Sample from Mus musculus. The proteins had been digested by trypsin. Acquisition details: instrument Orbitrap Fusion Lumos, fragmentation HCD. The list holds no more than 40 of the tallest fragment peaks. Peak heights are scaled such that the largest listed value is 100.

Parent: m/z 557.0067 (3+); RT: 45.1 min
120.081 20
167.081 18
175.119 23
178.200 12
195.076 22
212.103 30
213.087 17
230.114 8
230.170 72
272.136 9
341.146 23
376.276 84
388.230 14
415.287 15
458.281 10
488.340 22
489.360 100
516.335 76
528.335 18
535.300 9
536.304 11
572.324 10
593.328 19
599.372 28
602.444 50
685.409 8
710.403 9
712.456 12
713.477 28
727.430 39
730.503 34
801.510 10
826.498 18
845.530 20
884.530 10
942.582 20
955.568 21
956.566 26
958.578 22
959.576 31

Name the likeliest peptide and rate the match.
{"TGK[TMT6plex]PNPDQLLK[TMT6plex]": 0.99}

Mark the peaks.
212.103 = PN internal; 213.087 = PD internal; 230.170 = tag ion; 341.146 = PDQ internal; 376.276 = y1; 415.287 = GK[TMT6plex] internal; 488.340 = a3; 489.360 = y2; 516.335 = b3; 602.444 = y3; 710.403 = b5-NH3; 713.477 = y4-NH3; 727.430 = b5; 730.503 = y4; 845.530 = y5; 942.582 = y6

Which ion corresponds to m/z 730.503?
m/z 730.503, ion y4, the last 4 residues (QLLK), charge 1+.